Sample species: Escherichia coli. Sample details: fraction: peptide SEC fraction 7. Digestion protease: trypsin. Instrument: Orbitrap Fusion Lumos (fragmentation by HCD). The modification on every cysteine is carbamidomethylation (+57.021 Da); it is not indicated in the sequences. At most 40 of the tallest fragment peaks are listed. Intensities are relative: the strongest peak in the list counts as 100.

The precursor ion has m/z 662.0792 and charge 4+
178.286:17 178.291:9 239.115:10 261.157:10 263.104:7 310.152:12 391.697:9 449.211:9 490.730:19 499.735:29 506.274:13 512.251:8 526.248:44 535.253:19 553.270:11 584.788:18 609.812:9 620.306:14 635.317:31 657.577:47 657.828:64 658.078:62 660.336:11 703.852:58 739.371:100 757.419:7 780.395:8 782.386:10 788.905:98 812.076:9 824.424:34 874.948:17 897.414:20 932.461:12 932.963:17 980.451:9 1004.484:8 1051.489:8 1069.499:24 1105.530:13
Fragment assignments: no ion series assigned
Possible identities: unknown